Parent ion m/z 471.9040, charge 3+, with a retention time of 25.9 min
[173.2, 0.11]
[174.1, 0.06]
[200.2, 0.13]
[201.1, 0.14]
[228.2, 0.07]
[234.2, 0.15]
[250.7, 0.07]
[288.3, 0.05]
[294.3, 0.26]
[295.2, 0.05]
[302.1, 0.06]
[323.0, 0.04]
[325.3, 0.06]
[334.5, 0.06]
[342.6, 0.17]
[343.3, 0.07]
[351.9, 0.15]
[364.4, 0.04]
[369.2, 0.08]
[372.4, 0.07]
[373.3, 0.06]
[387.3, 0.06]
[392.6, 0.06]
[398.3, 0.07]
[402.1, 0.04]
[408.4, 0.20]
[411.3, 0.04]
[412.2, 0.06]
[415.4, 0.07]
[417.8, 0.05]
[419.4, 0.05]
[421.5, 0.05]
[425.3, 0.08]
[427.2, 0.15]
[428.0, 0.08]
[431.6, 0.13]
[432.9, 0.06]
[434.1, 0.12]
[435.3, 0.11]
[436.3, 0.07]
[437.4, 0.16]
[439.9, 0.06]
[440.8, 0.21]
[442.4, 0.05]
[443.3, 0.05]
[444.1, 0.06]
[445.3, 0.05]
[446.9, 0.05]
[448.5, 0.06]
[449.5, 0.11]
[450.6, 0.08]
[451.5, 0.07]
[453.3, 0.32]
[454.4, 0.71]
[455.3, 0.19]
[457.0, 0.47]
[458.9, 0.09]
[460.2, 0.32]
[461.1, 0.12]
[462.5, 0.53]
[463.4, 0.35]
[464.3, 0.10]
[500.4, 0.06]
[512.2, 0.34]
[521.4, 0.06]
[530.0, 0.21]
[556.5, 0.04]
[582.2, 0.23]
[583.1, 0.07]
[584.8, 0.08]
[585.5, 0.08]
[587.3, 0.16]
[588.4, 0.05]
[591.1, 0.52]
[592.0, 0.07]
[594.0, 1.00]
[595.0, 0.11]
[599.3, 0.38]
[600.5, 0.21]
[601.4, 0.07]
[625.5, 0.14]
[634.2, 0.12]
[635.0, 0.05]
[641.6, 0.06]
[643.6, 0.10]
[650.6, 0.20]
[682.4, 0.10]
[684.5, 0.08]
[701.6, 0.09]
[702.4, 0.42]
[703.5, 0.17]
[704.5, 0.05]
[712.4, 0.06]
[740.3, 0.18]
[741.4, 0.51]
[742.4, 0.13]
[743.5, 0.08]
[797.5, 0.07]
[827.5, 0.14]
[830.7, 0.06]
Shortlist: {"NIKNEIDSHESK": "99%"}
Mods: none
Calculated mass: 1412.6896 Da
Mass error: +0.4 ppm
Intensity explained: 34%
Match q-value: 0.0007
Protein: Chromosome partition protein Smc (smc, A0AB74R098)
Protein positions: 707-718
Taxon: Clostridioides difficile
Observed mass: 1412.690 Da
Explained peaks: {"y10++": 594.0, "b10++": 591.1, "y6+": 702.4, "b5+": 599.3, "b4-NH3+": 453.3, "y5++": 294.3, "y9++": 530.0, "y7++": 408.4, "y11++": 650.6, "y6+ isotope": 703.5, "y5+": 587.3, "y6++": 351.9, "y2+": 234.2, "b7+": 827.5, "b11-H2O++": 625.5, "a2+": 200.2, "b11++": 634.2, "b2+": 228.2, "b6+": 712.4, "y5+ isotope": 588.4}

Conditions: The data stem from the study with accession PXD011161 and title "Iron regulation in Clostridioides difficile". In terms of species, the sample is from Clostridioides difficile 050-P50-2011. Proteins were digested with trypsin. Setup: LTQ Orbitrap Elite, CID. MS2 resolution: low (0.5 m/z tolerance).